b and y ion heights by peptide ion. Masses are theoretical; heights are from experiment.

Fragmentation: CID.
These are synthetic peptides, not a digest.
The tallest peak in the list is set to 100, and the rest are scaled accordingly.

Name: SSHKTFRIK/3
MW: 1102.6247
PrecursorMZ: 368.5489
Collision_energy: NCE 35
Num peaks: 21
147.113 14 y1
175.071 8 b2
208.653 1 y3^2+
220.616 6 b4^2+
260.197 1 y2
271.140 5 b5^2+
282.187 5 y4^2+
312.130 7 b3
332.711 30 y5^2+
344.674 18 b6^2+
396.758 9 y6^2+
416.298 3 y3
422.725 5 b7^2+
440.225 15 b4
465.288 100 y7^2+
479.267 20 b8^2+
508.804 14 y8^2+
563.366 8 y4
664.414 6 y5
688.341 1 b6
792.509 1 y6

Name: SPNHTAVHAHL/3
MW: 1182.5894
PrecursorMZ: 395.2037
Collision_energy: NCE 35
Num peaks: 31
132.102 10 y1
170.603 1 y3^2+
185.092 10 b2
218.601 1 b4^2+
239.132 32 y4^2+
269.124 17 b5^2+
269.161 17 y2
288.666 14 y5^2+
299.135 1 b3
304.643 8 b6^2+
324.185 5 y6^2+
340.198 37 y3
354.177 6 b7^2+
374.709 15 y7^2+
422.707 14 b8^2+
436.194 6 b4
443.238 38 y8^2+
458.225 4 b9^2+
477.257 36 y4
500.260 64 y9^2+
526.755 100 b10^2+
537.242 1 b5
548.786 28 y10^2+
576.325 13 y5
608.279 16 b6
647.362 6 y6
707.347 9 b7
748.410 4 y7
844.406 1 b8
885.469 1 y8
915.443 5 b9

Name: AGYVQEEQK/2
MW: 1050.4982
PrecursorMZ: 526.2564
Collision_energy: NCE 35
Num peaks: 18
267.132 1 y4^2+
275.171 10 y2
292.129 40 b3
331.161 1 y5^2+
380.695 2 y6^2+
391.198 37 b4
404.214 16 y3
462.227 48 y7^2+
490.738 11 y8^2+
519.256 14 b5
533.257 22 y4
648.299 12 b6
661.315 100 y5
760.384 56 y6
777.341 13 b7
905.400 17 b8
923.447 6 y7
980.468 2 y8

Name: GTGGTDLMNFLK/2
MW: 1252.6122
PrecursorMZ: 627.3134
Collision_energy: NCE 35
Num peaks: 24
216.098 2 b3
260.197 19 y2
273.119 6 b4
374.167 8 b5
383.220 1 y6^2+
407.265 30 y3
440.733 1 y7^2+
489.194 13 b6
491.257 5 y8^2+
519.768 5 y9^2+
521.308 73 y4
548.279 69 y10^2+
598.803 13 y11^2+
602.278 22 b7
652.349 100 y5
733.319 16 b8
765.433 55 y6
847.361 8 b9
880.460 89 y7
981.507 32 y8
994.430 10 b10
1038.529 20 y9
1095.550 50 y10
1107.514 17 b11

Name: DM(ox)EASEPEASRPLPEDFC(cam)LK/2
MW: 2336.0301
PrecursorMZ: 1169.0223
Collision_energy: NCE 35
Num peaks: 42
392.112 4 b3
420.228 6 y3
463.149 6 b4
550.181 3 b5
567.296 90 y4
610.248 2 b11^2+
637.832 2 y10^2+
658.775 1 b12^2+
679.224 7 b6
681.348 1 y11^2+
682.323 22 y5
715.317 2 b13^2+
716.866 3 y12^2+
776.277 3 b7
811.365 3 y6
828.365 1 b15^2+
829.914 83 y14^2+
885.878 3 b16^2+
894.435 18 y15^2+
905.319 3 b8
908.418 58 y7
937.951 26 y16^2+
959.412 3 b17^2+
973.470 62 y17^2+
976.356 1 b9
1021.502 3 y8
1037.991 17 y18^2+
1095.970 22 b19^2+
1118.555 37 y9
1219.490 21 b11
1274.656 15 y10
1316.542 1 b12
1361.688 16 y11
1429.626 33 b13
1432.725 32 y12
1561.768 3 y13
1655.722 22 b15
1658.821 100 y14
1770.749 52 b16
1787.863 8 y15
1874.895 9 y16
1917.817 7 b17

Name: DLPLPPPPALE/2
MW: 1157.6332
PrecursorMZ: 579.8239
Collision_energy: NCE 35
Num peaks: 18
229.118 30 b2
261.145 38 y2
326.171 10 b3
332.182 18 y3
429.234 12 y4
439.255 36 b4
526.287 52 y5
536.308 72 b5
623.340 11 y6
633.361 15 b6
720.393 68 y7
730.413 32 b7
827.466 10 b8
833.477 6 y8
898.503 41 b9
930.529 14 y9
1011.587 100 b10
1043.614 2 y10

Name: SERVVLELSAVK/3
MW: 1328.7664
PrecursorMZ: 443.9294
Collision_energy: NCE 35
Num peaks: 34
147.113 6 y1
159.113 1 y3^2+
187.095 1 b3^2+
202.629 1 y4^2+
217.082 6 b2
236.629 2 b4^2+
246.181 11 y2
259.171 16 y5^2+
286.164 43 b5^2+
317.218 16 y3
323.692 10 y6^2+
342.706 87 b6^2+
373.183 10 b3
380.234 77 y7^2+
404.250 77 y4
407.227 74 b7^2+
429.768 8 y8^2+
463.769 37 b8^2+
472.251 21 b4
479.303 1 y9^2+
507.285 12 b9^2+
517.334 100 y5
542.803 8 b10^2+
557.353 25 y10^2+
571.320 79 b5
592.338 10 b11^2+
621.874 2 y11^2+
646.377 99 y6
684.404 28 b6
759.461 39 y7
813.446 22 b7
858.529 1 y8
926.531 1 b8
1084.600 1 b10

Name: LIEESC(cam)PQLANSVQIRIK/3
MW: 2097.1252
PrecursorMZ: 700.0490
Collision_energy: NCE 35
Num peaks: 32
227.175 5 b2
260.197 1 y2
329.224 1 y5^2+
356.218 2 b3
416.298 1 y3
422.274 1 y7^2+
479.296 1 y8^2+
485.261 2 b4
514.814 1 y9^2+
529.382 1 y4
571.356 1 y10^2+
572.293 1 b5
635.385 1 y11^2+
657.441 1 y5
683.912 15 y12^2+
732.323 2 b6
756.509 1 y6
763.927 8 y13^2+
807.443 15 y14^2+
829.376 1 b7
843.541 1 y7
871.965 20 y15^2+
936.486 100 y16^2+
957.435 4 b8
957.584 4 y8
993.028 1 y17^2+
1028.621 1 y9
1070.519 1 b9
1255.599 1 b11
1342.631 1 b12
1366.817 1 y12
1441.699 1 b13

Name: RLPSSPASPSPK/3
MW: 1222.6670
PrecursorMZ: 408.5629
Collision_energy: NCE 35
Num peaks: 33
147.113 1 y1
166.102 1 y3^2+
184.126 1 b3^2+
214.629 1 y4^2+
227.642 1 b4^2+
244.166 1 y2
258.145 3 y5^2+
270.192 1 b2
271.158 2 b5^2+
293.663 1 y6^2+
319.685 9 b6^2+
331.198 1 y3
342.190 100 y7^2+
355.203 10 b7^2+
367.245 1 b3
385.706 5 y8^2+
398.719 14 b8^2+
428.250 7 y4
429.222 2 y9^2+
447.246 1 b9^2+
454.277 3 b4
477.748 1 y10^2+
490.762 2 b10^2+
515.282 13 y5
539.288 1 b11^2+
541.309 52 b5
586.320 6 y6
638.362 1 b6
683.372 9 y7
709.399 1 b7
770.404 1 y8
796.431 1 b8
857.436 1 y9

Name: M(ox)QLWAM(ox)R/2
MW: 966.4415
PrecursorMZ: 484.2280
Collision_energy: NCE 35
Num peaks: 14
175.119 19 y1
276.101 39 b2
290.139 13 y4^2+
322.154 22 y2
346.681 10 y5^2+
389.185 68 b3
393.191 51 y3
410.710 10 y6^2+
575.265 21 b4
579.271 100 y4
646.302 16 b5
692.355 95 y5
793.337 13 b6
820.413 6 y6

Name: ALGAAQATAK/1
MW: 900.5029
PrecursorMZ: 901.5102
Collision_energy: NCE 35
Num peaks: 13
313.187 16 b4
319.198 9 y3
384.224 26 b5
390.235 62 y4
512.283 36 b6
518.293 44 y5
583.320 63 b7
589.330 62 y6
660.367 15 y7
684.367 51 b8
717.389 100 y8
755.405 62 b9
830.473 17 y9

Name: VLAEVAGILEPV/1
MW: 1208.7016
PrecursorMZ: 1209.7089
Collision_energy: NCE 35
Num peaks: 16
344.182 1 y3
413.239 1 b4
512.308 1 b5
570.350 1 y5
583.345 4 b6
627.371 1 y6
640.366 3 b7
698.408 1 y7
753.451 22 b8
797.477 1 y8
866.535 22 b9
926.519 1 y9
995.577 100 b10
997.556 1 y10
1092.630 2 b11
1110.641 1 y11